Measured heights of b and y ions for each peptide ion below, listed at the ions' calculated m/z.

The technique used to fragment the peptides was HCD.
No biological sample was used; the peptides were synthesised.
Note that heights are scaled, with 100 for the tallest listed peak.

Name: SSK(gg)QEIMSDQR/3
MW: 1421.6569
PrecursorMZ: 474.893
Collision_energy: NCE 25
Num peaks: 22
175.071 4 b2+
175.119 2 y1+
253.122 3 y4++
273.138 2 b4++
303.178 30 y2+
318.642 10 y5++
337.659 7 b5++
375.184 2 y6++
394.201 5 b6++
417.209 3 b3+
418.204 9 y3+
459.721 1 b7++
505.237 72 y4+
545.268 5 b4+
624.804 6 y9++
636.277 100 y5+
668.320 2 y10++
674.310 40 b5+
749.361 9 y6+
787.394 23 b6+
878.404 3 y7+
918.435 1 b7+

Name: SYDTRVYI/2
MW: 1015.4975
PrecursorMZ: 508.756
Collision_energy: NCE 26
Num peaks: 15
132.102 11 y1+
251.103 18 b2+
295.165 10 y2+
312.143 2 b5++
361.677 2 b6++
366.130 4 b3+
443.209 2 b7++
465.240 2 y7++
550.335 3 y4+
623.278 6 b5+
651.382 23 y5+
722.347 22 b6+
766.409 100 y6+
885.410 18 b7+
929.473 3 y7+

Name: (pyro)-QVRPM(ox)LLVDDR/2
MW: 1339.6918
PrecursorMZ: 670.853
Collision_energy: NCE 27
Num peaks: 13
175.119 27 y1+
290.146 100 y2+
367.209 5 b3+
405.173 2 y3+
487.752 5 y8++
504.241 2 y4+
611.297 1 b5+
617.325 3 y5+
837.465 2 b7+
936.534 4 b8+
974.498 3 y8+
1051.560 54 b9+
1166.587 10 b10+

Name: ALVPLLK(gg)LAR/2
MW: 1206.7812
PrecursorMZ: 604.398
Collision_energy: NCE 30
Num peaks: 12
175.119 2 y1+
185.128 32 b2+
246.156 2 y2+
284.197 8 b3+
359.240 2 y3+
462.803 100 y7++
512.337 15 y8++
601.378 5 y4+
714.462 8 y5+
827.546 5 y6+
924.599 80 y7+
1023.667 3 y8+

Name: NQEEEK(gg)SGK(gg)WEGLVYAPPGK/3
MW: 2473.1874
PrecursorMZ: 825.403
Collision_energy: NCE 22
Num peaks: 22
243.109 46 b2+
372.151 18 b3+
398.240 91 y4+
469.277 23 y5+
501.194 18 b4+
608.822 12 y11++
629.787 19 b9++
632.340 53 y6+
722.826 34 b10++
731.409 30 y7+
787.348 57 b11++
801.917 15 y14++
872.400 46 b13++
901.514 44 y9+
921.934 33 b14++
922.986 12 y15++
987.508 27 y16++
1003.466 20 b15++
1038.985 100 b16++
1052.029 23 y17++
1116.550 76 y18++
1216.636 23 y11+